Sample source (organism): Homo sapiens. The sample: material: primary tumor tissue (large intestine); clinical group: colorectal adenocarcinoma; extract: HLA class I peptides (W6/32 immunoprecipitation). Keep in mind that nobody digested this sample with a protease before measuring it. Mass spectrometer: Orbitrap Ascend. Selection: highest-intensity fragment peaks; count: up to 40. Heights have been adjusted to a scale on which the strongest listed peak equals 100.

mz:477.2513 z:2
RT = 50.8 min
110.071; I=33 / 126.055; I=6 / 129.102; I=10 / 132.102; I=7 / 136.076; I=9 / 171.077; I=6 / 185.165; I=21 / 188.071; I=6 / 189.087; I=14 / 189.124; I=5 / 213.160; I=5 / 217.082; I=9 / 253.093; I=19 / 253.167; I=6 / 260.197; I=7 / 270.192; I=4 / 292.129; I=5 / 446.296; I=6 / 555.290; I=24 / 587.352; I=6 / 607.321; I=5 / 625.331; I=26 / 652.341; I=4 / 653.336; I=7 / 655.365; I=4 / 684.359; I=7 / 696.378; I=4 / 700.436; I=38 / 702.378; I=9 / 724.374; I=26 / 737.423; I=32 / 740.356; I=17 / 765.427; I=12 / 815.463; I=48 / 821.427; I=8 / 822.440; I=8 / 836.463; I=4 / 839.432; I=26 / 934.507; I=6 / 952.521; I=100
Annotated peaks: {"y1 +L": 132.10, "y2 +K": 260.20, "y4 +SV": 446.30, "y6 +YQ": 737.42, "b2 +SE": 217.08, "a2": 189.09, "Imm-Y": 136.08}
Top hit: SEYQSVKL, 90%
PTMs: none | Calculated mass: 952.4866 Da | Share of listed intensity explained: 14% | Bond coverage: 4 of 7 | Source protein: Procollagen-lysine,2-oxoglutarate 5-dioxygenase 1 (PLOD1, Q02809) | Neutral mass: 952.488 Da